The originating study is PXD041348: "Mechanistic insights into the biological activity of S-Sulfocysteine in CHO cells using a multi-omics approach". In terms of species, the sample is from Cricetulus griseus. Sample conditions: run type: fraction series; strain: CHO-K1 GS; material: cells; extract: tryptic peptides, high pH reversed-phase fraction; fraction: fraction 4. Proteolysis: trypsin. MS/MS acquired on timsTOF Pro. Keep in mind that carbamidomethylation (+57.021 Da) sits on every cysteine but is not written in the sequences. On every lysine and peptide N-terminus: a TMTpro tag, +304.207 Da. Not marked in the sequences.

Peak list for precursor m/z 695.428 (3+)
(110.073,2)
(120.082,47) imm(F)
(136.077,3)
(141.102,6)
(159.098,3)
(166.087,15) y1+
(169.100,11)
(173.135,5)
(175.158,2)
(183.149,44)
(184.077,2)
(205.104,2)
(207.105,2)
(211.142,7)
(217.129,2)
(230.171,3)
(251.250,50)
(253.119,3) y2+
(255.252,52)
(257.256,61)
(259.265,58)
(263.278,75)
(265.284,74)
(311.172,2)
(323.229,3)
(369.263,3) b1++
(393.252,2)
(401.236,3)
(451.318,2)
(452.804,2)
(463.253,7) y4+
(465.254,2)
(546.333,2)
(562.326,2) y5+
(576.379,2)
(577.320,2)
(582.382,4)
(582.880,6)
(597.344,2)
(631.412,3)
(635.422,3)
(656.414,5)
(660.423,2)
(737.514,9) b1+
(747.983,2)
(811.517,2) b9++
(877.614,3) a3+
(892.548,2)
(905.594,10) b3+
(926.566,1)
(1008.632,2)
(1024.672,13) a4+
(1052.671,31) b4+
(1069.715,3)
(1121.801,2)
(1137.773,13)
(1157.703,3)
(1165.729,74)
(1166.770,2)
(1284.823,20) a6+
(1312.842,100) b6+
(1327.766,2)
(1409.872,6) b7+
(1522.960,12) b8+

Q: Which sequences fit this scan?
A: KPAFLFPIVPLSF
Estimated confidence: 0.99

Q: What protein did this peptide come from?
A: Putative transmembrane protein C9orf46 like protein (H671_3g11317, A0A061IAA8), residues 91 to 103; it is shared, with other genes numbering 1.

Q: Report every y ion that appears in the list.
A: y1, y2, y4 and y5.